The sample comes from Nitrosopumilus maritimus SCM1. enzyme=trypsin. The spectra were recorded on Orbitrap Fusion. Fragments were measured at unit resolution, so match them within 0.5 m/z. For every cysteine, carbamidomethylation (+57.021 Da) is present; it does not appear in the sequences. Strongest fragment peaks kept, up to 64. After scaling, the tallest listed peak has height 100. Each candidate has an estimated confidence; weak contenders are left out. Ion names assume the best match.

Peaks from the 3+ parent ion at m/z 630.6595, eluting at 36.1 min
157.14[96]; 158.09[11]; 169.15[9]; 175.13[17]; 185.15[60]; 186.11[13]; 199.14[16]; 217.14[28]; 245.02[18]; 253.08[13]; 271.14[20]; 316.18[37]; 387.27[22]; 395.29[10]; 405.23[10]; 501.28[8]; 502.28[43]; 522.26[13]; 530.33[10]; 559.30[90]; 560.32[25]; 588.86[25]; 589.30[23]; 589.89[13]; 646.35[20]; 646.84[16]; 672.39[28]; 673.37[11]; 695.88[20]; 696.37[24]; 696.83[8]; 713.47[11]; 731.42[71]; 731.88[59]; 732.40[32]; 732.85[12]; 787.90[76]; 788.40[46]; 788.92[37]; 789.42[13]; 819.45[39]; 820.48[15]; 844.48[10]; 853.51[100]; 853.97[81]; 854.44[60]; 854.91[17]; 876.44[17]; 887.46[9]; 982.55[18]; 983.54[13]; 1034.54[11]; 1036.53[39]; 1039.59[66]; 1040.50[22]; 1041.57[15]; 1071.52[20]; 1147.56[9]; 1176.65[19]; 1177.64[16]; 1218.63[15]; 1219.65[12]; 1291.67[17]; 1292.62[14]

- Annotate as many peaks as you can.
  853.51 (y_15++) | 157.14 (a_2 or y_1-H2O) | 559.30 (y_5) | 787.90 (y_14++) | 731.42 (y_13++) | 1039.59 (y_9) | 185.15 (b_2) | 502.28 (y_4) | 819.45 (y_7) | 316.18 (b_3) | 672.39 (y_6) | 588.86 (y_10++) | 560.32 (y_5 isotope) | 1040.50 (y_9 isotope) | 1071.52 (b_10) | 646.35 (y_11++) | 695.88 (y_12++) | 1176.65 (y_10) | 982.55 (y_8) | 1291.67 (y_11) | 175.13 (y_1) | 1177.64 (y_10 isotope) | 820.48 (y_7 isotope) | 1218.63 (b_11) | 1292.62 (y_11 isotope) | 983.54 (y_8 isotope) | 1219.65 (b_11 isotope) | 673.37 (y_6 isotope) | 405.23 (y_3) | 844.48 (y_15-H2O++)

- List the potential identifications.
  ALMLAVDHGYFLGPTER
Confidence: 0.99